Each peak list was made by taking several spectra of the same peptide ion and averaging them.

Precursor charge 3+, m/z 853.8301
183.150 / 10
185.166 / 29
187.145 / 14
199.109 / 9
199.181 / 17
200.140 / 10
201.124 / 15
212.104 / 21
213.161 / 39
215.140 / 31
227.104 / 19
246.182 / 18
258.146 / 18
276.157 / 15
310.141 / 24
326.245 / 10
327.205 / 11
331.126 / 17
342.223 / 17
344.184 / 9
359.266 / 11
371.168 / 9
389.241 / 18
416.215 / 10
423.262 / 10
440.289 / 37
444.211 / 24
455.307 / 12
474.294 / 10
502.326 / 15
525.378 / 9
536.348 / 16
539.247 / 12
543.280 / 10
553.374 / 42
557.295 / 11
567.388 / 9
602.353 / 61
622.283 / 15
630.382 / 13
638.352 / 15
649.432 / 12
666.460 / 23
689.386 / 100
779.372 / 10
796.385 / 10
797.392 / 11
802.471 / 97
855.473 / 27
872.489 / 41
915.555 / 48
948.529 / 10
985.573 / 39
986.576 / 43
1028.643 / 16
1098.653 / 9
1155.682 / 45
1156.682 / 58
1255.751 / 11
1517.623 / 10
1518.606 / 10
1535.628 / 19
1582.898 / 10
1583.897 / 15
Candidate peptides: {"VLINLLPNTPETVGIINQQLIEK": "65%", "VLINLLPNTPETVGIINQQLLEK": "30%"}
Peaks accounted for for the first candidate: [(1156.682, "y10+i"), (1155.682, "y10"), (986.576, "y8+i"), (553.374, "b5"), (872.489, "y7"), (213.161, "b2"), (985.573, "y8"), (440.289, "b4"), (185.166, "a2"), (666.460, "b6"), (389.241, "y3"), (258.146, "y2-H2O"), (536.348, "b5-NH3"), (276.157, "y2"), (502.326, "y4"), (630.382, "y5"), (649.432, "b6-NH3"), (539.247, "int PNTPE"), (326.245, "b3"), (423.262, "b4-NH3"), (1098.653, "y9"), (525.378, "a5"), (371.168, "int NQQ")]

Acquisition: The sample under study is from Escherichia coli. Fragmentation mode: HCD.